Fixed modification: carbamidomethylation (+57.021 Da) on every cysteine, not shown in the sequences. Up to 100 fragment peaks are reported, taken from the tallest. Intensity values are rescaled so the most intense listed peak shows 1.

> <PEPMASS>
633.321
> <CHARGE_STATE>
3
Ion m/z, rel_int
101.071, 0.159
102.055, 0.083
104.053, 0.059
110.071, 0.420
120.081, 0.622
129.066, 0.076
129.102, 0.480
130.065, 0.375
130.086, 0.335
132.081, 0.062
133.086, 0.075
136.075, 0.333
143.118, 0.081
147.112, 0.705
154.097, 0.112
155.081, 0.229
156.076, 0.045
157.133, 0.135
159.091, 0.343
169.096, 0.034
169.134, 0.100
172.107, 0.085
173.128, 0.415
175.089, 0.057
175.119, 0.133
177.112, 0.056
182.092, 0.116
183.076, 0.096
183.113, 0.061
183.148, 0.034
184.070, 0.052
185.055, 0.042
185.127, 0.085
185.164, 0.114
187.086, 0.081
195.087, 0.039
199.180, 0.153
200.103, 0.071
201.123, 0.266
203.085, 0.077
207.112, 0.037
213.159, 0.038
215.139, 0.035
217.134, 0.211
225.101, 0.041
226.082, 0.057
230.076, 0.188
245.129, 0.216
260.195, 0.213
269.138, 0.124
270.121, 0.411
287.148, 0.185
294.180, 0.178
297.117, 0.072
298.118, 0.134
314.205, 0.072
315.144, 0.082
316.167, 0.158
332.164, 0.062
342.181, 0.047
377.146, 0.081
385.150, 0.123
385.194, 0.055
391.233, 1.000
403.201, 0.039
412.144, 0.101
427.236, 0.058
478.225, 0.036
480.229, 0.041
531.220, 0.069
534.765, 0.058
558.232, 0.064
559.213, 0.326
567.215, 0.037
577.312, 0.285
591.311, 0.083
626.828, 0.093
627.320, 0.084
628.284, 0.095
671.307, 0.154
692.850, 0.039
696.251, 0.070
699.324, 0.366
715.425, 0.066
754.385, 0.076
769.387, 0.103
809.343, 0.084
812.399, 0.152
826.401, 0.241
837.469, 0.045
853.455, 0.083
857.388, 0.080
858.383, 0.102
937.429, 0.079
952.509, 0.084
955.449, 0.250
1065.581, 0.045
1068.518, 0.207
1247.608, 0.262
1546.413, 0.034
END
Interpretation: QWSLMAIIEGHENEIK [0.99]
Molecular formula: C84H132N22O26S
Monoisotopic mass: 1896.9404 Da
Share of listed intensity explained: 36%
Backbone bonds with an ion: 9 of 15
Protein: Probable cytosolic iron-sulfur protein assembly protein 1 (CIA1, A0AAV5QRZ1)
Location: 119-134
Observed mass: 1896.941 Da
Stretches of unproven order: Q1-W2, S3-M5, H11-E14
What each peak is: 101.071: a_1, 102.055: immonium E, 104.053: immonium M, 110.071: immonium H, 129.102: y_1-H2O, 130.086: y_1-NH3, 147.112: y_1, 159.091: immonium W, 260.195: y_2, 287.148: a_2, 298.118: b_2-NH3, 315.144: b_2, 316.167: internal LMA, 332.164: internal SLM, 385.150: b_3-NH3, 385.194: y_6++, 403.201: internal SLMA, 478.225: y_8++, 534.765: y_9++, 591.311: y_10++, 626.828: y_11++, 627.320: parent-H2O+++, 628.284: b_5-H2O, 699.324: b_6-H2O, 769.387: y_6, 826.401: y_7, 937.429: y_8-H2O, 955.449: y_8, 1068.518: y_9

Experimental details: Sample species: Saccharomycopsis capsularis. The protease used was trypsin. Mass spectrometer: Q Exactive. The software merged each recognised isotope cluster into one peak at charge 1.